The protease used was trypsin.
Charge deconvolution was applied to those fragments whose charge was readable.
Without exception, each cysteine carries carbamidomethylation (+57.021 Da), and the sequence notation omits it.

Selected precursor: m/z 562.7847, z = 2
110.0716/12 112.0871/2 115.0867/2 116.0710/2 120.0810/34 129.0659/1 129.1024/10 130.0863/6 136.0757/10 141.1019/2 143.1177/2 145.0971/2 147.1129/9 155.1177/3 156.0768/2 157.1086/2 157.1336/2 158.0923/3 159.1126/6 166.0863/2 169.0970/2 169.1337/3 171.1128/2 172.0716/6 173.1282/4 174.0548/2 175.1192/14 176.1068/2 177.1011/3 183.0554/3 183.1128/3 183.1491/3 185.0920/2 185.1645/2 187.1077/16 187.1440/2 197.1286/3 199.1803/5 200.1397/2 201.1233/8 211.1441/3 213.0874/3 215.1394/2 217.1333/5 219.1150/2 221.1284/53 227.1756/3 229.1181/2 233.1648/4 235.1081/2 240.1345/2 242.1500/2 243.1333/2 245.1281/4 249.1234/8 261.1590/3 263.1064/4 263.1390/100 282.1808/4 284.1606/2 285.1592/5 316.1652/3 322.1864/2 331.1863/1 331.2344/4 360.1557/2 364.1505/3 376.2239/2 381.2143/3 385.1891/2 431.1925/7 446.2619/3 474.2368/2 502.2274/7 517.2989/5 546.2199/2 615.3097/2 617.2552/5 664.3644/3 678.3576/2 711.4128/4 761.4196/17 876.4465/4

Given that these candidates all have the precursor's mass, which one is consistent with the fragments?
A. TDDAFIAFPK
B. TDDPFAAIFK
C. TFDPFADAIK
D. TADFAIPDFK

The answer is TFDPFADAIK, option C. Ion types: b and y; matched: 1 for A, 1 for B, 10 for C and 1 for D.

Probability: 99%
Marked peaks: 120.0810 (imm F) | 129.1024 (y1-H2O) | 130.0863 (y1-NH3) | 147.1129 (y1) | 221.1284 (a2) | 249.1234 (b2) | 316.1652 (internal PFA) | 331.2344 (y3) | 360.1557 (internal FDP) | 364.1505 (b3) | 381.2143 (y7^2) | 431.1925 (internal DPFA) | 446.2619 (y4) | 502.2274 (internal PFADA) | 517.2989 (y5) | 615.3097 (internal PFADAI) | 664.3644 (y6) | 761.4196 (y7) | 876.4465 (y8)